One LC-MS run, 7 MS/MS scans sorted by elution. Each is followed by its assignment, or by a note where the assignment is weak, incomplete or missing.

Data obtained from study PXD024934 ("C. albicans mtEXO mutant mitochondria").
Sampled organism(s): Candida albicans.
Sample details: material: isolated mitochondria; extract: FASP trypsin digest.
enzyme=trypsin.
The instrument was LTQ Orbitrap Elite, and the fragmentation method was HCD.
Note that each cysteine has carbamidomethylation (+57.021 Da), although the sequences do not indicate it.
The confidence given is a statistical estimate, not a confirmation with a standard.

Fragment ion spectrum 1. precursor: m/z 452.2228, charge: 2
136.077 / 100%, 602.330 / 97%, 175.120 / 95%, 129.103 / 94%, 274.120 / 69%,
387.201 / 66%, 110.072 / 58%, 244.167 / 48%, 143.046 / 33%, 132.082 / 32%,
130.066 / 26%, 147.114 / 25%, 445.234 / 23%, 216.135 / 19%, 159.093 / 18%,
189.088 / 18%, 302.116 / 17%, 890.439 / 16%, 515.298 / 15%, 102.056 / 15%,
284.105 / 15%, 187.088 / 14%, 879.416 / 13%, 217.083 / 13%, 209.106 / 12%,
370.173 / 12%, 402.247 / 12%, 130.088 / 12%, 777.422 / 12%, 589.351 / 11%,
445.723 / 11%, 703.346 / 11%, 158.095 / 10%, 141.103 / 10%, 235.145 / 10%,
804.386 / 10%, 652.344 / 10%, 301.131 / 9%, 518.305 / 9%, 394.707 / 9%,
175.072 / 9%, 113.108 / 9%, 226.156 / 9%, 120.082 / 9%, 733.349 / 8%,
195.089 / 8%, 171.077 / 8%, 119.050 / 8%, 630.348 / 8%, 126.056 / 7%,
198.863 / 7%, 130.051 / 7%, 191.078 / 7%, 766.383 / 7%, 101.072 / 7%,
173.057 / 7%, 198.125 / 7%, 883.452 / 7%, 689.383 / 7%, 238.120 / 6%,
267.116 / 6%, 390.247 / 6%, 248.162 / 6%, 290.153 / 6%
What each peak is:
y1 175.120
y3 387.201
y4 515.298
y5 602.330
y6(2+) 394.707
b2 302.116
y1-NH3 158.095
y3-NH3 370.173
b2-H2O 284.105
a2 274.120
imm W 159.093
Possible peptides:
  DWSKPDR: fairly confident, 90%
PTMs: none
Formula: C39H58N12O13
Theoretical neutral mass: 902.4246 Da
Precursor error: +7.1 ppm
Backbone bonds with an ion: 5 of 6
Species: Candida albicans
Order taken from the database: P5-D6

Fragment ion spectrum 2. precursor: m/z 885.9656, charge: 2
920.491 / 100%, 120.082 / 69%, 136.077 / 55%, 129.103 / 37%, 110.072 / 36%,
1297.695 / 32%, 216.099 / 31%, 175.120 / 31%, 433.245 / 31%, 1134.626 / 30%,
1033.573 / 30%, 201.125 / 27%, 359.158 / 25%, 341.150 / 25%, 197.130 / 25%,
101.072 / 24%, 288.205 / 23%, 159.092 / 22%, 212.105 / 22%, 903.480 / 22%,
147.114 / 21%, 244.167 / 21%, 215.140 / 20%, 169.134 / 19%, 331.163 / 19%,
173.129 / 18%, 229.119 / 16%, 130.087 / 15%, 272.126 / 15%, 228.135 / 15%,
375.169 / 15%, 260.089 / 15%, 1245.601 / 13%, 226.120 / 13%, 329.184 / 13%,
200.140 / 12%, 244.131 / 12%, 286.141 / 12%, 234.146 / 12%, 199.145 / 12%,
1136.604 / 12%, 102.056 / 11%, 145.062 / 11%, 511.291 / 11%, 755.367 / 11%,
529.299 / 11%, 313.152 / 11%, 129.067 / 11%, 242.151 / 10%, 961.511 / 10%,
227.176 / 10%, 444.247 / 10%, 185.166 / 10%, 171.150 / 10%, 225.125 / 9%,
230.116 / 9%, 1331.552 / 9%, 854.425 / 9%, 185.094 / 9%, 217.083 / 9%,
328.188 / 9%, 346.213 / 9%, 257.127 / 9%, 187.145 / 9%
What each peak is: no assignments
Possible peptides: no peptide assigned

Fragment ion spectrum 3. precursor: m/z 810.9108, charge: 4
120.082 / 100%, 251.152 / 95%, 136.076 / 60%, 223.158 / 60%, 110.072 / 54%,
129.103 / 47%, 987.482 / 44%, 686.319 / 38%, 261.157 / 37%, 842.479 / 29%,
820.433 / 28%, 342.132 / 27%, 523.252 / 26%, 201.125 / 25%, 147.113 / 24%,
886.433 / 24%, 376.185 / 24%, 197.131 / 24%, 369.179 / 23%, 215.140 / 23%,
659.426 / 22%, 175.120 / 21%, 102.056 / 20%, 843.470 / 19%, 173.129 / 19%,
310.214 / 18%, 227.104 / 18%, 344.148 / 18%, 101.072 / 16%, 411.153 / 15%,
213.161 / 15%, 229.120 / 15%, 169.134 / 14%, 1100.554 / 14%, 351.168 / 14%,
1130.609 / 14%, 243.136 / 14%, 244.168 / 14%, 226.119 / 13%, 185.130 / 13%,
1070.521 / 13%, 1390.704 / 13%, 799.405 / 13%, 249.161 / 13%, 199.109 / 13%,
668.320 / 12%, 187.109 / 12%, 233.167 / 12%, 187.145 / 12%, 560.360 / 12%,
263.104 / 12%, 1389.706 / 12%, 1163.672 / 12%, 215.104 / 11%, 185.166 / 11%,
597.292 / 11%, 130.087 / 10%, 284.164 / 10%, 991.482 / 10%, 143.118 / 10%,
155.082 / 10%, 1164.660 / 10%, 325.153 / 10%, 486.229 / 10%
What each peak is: no assignments
Possible peptides: no peptide assigned

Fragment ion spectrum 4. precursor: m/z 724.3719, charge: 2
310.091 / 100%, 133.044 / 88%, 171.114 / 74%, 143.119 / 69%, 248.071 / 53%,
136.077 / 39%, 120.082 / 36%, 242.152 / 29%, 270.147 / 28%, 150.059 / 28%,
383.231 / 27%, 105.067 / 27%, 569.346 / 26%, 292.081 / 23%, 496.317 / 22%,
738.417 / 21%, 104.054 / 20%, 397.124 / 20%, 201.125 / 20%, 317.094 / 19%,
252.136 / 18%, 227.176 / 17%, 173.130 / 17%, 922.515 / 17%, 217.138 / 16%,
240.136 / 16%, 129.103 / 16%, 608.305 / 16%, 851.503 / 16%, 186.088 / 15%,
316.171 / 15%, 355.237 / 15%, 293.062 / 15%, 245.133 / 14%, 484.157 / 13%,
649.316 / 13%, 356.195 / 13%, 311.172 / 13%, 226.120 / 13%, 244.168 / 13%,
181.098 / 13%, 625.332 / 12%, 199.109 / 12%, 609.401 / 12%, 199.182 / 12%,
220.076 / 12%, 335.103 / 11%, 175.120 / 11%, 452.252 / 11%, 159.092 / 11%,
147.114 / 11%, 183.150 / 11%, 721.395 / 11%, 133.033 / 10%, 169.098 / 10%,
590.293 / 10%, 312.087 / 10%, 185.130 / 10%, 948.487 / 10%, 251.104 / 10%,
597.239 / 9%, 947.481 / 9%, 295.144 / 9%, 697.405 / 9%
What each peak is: no assignments
Possible peptides: no confident match

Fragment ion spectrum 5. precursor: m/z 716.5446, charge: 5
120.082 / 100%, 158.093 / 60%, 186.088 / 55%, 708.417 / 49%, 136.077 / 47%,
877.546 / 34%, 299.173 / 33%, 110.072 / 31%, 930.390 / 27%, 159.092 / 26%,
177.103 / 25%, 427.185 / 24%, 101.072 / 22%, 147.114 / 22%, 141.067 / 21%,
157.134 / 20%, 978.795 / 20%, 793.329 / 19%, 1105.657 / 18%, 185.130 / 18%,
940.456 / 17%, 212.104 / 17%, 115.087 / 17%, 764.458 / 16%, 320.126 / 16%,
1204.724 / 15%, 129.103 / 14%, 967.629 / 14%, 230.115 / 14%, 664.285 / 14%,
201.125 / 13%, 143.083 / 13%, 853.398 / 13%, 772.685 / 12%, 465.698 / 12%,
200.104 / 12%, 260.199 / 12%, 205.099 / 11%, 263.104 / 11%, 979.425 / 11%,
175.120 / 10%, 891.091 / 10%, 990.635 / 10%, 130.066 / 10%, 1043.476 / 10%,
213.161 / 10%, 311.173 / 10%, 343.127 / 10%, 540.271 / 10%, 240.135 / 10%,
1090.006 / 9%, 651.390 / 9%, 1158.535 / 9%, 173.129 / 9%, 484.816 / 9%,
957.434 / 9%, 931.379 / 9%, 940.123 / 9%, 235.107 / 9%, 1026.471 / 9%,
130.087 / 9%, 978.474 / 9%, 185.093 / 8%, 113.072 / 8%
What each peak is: no assignments
Possible peptides: no confident match

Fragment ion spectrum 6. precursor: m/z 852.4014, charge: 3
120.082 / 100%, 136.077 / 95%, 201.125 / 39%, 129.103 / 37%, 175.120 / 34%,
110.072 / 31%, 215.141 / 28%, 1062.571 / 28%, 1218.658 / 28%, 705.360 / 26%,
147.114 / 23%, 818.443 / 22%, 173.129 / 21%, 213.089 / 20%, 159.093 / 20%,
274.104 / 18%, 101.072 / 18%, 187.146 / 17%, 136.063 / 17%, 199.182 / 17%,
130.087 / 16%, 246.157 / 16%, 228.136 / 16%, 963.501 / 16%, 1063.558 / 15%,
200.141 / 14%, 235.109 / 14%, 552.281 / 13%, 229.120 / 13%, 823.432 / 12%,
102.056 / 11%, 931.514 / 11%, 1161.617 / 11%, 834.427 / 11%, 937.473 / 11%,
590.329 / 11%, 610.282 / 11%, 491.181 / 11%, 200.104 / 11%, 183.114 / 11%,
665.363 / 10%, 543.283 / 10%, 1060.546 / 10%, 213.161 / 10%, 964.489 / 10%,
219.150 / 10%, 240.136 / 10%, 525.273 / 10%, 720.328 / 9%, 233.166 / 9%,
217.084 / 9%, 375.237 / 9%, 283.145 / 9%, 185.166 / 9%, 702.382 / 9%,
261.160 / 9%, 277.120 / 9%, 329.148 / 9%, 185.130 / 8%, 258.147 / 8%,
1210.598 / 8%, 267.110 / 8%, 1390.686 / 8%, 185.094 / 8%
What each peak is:
y1 175.120
y4 552.281
y5 665.363
y7 823.432
y8 937.473
b2-H2O 213.089
b4-H2O 491.181
a1 102.056
imm H 110.072
imm Y 136.077
Possible peptides:
  ETYDIIMEHEDELNSAIVYDR: leaning, 80%

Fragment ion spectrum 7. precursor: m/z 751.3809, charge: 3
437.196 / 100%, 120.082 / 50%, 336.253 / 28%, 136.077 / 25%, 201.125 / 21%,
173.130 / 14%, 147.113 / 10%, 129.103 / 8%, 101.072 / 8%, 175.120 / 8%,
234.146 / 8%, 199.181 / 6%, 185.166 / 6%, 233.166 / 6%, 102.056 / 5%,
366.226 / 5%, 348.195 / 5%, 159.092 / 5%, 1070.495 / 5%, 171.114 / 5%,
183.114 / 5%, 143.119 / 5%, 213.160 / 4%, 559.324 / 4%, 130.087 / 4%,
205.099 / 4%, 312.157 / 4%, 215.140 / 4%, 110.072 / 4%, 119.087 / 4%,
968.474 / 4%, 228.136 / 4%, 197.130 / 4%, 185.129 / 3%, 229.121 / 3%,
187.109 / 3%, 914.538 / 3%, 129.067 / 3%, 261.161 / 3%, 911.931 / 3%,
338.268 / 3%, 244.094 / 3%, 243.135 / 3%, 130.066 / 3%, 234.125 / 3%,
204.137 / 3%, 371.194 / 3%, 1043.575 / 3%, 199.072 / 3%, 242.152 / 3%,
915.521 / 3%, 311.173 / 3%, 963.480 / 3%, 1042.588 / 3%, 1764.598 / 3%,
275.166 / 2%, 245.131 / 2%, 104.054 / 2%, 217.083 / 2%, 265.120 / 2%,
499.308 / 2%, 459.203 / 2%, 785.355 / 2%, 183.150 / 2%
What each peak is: no assignments
Possible peptides: none found